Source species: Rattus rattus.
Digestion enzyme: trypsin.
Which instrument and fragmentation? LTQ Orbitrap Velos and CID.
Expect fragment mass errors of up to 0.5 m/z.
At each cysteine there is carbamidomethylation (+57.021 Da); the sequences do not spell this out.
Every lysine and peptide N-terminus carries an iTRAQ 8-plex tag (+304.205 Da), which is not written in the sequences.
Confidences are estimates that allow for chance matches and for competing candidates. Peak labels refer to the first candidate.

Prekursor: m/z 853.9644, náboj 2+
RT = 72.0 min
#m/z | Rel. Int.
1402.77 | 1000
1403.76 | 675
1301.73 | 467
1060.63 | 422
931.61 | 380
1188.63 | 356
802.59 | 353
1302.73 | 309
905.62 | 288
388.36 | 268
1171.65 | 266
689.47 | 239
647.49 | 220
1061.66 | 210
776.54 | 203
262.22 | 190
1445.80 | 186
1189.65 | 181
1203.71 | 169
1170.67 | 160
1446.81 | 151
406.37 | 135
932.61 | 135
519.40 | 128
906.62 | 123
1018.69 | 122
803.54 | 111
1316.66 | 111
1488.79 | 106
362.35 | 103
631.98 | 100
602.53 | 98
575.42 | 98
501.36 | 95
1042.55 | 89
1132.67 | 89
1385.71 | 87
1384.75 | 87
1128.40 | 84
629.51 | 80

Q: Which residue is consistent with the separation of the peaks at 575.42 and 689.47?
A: The distance between the peaks is 114.05, which fits the residue mass of asparagine (N), 114.04.

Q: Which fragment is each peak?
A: y2 = 262.22; y5 = 575.42; y6 = 689.47; y7 = 802.59; y8 = 931.61; y9 = 1060.63; y10 = 1188.63; y11 = 1301.73; b1 = 406.37; b2 = 519.40; b3 = 647.49; b4 = 776.54; b5 = 905.62; b6 = 1018.69; b7 = 1132.67; b8 = 1203.71; b10 = 1445.80; y9-H2O = 1042.55; y10-H2O = 1170.67; y10-NH3 = 1171.65; b2-H2O = 501.36; b3-H2O = 629.51; y7 M+1 = 803.54; b5 M+1 = 906.62; y8 M+1 = 932.61; y9 M+1 = 1061.66; y10 M+1 = 1189.65; y11 M+1 = 1302.73; b10 M+1 = 1446.81

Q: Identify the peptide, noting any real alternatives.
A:
1) TLQEEINALESR (confidence 99%)

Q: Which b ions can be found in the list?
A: b1, b2, b3, b4, b5, b6, b7, b8 and b10.